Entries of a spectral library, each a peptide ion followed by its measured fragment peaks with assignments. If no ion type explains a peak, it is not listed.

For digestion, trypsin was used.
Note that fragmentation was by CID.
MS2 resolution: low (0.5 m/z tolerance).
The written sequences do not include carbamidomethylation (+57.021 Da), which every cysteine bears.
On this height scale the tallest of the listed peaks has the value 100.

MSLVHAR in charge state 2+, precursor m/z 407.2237
175.15 18 y(1)
191.09 11 a(2)
201.05 11 b(2)-H2O
219.10 12 b(2)
241.77 15 y(4)++
246.22 19 y(2)
314.26 58 b(3)-H2O
383.32 19 y(3)
431.17 5 b(4)
482.32 100 y(4)
483.33 19 y(4) iso1
540.33 4 a(5)
568.30 9 b(5)
595.38 55 y(5)
596.39 17 y(5) iso1
639.27 5 b(6)
664.43 4 y(6)-H2O
682.45 53 y(6)
683.46 17 y(6) iso1
ID confidence: 99%

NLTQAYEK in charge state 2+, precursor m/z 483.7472
200.15 18 a(2)
228.17 14 b(2)
259.15 5 y(2)-NH3
276.20 11 y(2)
510.24 9 y(4)
620.49 5 y(5)-H2O
621.37 5 y(5)-NH3
638.30 26 y(5)
691.41 7 b(6)
721.41 10 y(6)-H2O
739.41 100 y(6)
740.39 9 y(6) iso1
ID confidence: 95%

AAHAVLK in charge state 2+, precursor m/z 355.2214
110.11 19 immonium H
115.10 9 a(2)
129.14 44 y(1)-H2O
143.10 14 b(2)
147.11 39 y(1)
262.16 18 b(3)-H2O
280.21 37 b(3)
359.35 13 y(3)
430.35 100 y(4)
431.33 21 y(4) iso1
450.25 49 b(5)
451.25 7 b(5) iso1
535.33 8 a(6)
549.34 4 y(5)-H2O
563.31 62 b(6)
564.33 16 b(6) iso1
567.34 90 y(5)
568.33 20 y(5) iso1
638.38 7 y(6)
ID confidence: 99%

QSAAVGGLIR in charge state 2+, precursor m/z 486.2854
175.22 3 y(1)
198.11 5 b(2)-H2O
216.15 2 b(2)
269.21 3 b(3)-H2O
288.26 3 y(2)
340.36 17 b(4)-H2O
341.23 42 b(4)-NH3
358.25 6 b(4)
401.39 2 y(3)
496.32 1 b(6)-H2O
497.29 2 b(6)-NH3
515.34 100 y(5)
516.32 15 y(5) iso1
614.42 28 y(6)
615.46 8 y(6) iso1
666.40 3 b(8)-H2O
685.49 14 y(7)
686.46 3 y(7) iso1
756.54 23 y(8)
757.52 7 y(8) iso1
779.41 4 b(9)-H2O
ID confidence: 99%